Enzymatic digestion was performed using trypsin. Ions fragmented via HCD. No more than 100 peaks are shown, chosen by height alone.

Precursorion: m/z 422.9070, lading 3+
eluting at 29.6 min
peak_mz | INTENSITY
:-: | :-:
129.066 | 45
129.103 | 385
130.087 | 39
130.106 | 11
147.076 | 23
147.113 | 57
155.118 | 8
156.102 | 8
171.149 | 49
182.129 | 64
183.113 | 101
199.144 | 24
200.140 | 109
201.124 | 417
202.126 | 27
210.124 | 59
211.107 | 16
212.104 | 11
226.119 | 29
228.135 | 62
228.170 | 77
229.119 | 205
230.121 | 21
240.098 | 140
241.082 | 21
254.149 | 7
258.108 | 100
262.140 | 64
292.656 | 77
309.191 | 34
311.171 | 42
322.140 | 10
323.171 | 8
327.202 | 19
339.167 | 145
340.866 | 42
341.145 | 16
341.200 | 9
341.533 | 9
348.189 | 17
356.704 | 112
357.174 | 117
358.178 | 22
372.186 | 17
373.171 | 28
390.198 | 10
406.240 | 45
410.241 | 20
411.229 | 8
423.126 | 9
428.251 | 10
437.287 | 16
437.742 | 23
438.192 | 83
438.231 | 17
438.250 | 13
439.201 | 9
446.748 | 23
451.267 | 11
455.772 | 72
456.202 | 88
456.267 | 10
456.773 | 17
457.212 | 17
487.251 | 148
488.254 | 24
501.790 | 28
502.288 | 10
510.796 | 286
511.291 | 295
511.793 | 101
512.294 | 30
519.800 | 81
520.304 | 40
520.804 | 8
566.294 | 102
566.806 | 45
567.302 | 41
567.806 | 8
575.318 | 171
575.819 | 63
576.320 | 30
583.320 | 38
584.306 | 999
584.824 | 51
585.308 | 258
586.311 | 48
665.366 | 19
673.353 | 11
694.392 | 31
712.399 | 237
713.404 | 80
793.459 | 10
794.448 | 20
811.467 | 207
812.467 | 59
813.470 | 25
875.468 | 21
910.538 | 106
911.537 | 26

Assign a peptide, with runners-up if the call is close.
VEQVVKPPQN(+0.98)K
Confidence: almost certain

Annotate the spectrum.
* 129.103 = y1-H2O
* 130.087 = y1-NH3
* 130.106 = y1-H2O isotope
* 147.113 = y1
* 171.149 = internal VV-CO
* 199.144 = internal VV
* 200.140 = internal QV-CO
* 201.124 = a2
* 202.126 = a2 isotope
* 211.107 = b2-H2O
* 226.119 = internal PQ
* 228.135 = internal QV
* 228.170 = internal VK
* 229.119 = b2
* 230.121 = b2 isotope
* 240.098 = internal EQ-H2O
* 258.108 = internal EQ
* 262.140 = y2
* 292.656 = y5^2
* 323.171 = internal PPQ
* 327.202 = internal QVV
* 339.167 = b3-H2O
* 341.145 = internal PQN(+0.98)
* 348.189 = y6-NH3^2
* 356.704 = y6^2
* 357.174 = b3
* 358.178 = b3 isotope
* 372.186 = y3-H2O
* 373.171 = y3-NH3
* 390.198 = y3
* 406.240 = y7^2
* 438.231 = b4-H2O
* 451.267 = internal KPPQ
* 455.772 = y8^2
* 487.251 = y4
* 488.254 = y4 isotope
* 511.291 = y9-NH3^2
* 511.793 = y9-NH3^2 isotope
* 512.294 = y9-NH3^2 2nd isotope
* 519.800 = y9^2
* 520.304 = y9^2 isotope
* 520.804 = y9^2 2nd isotope
* 575.318 = y10-H2O^2
* 575.819 = y10-H2O^2 isotope
* 576.320 = y10-H2O^2 2nd isotope
* 584.306 = y5
* 585.308 = y5 isotope
* 586.311 = y5 2nd isotope
* 712.399 = y6
* 713.404 = y6 isotope
* 794.448 = y7-NH3
* 811.467 = y7
* 812.467 = y7 isotope
* 813.470 = y7 2nd isotope
* 910.538 = y8
* 911.537 = y8 isotope

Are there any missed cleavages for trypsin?
Missed sites: 0.